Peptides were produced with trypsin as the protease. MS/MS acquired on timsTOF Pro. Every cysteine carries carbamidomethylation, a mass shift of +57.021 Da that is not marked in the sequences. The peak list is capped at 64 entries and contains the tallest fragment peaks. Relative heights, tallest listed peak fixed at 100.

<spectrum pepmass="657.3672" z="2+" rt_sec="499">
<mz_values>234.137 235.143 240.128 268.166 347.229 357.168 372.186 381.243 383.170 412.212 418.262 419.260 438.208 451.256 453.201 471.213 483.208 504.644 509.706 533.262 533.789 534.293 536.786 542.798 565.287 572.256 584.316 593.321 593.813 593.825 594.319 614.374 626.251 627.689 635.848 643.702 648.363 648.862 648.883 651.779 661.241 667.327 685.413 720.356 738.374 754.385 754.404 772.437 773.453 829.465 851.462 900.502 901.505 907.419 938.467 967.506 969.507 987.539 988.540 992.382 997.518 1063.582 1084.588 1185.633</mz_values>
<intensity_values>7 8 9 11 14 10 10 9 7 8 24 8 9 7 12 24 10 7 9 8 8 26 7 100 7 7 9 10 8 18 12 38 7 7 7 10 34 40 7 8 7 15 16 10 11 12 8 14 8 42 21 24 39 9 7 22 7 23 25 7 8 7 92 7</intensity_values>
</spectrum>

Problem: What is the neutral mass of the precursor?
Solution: Result 1312.720 Da; calc: (m/z − 1.00728) × 2.

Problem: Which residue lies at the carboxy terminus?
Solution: Lysine [K].

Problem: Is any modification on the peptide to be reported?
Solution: No.

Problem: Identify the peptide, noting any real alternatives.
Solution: KTPSAGSAPVALSK
Posterior probability: 99%

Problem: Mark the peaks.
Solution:
y3 347.229
y4 418.262
y6 614.374
y7 685.413
y8 772.437
y9 829.465
y10 900.502
y11 987.539
y12 1084.588
y12^2 542.798
y13 1185.633
y13^2 593.321
b11 967.506
b13^2 584.316
y12-H2O^2 533.789
parent-H2O^2 648.363
parent-NH3^2 648.862
int. PVAL 381.243
int. PSAGSA 471.213
y11 iso1 988.540

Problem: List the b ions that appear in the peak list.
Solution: b11 and b13.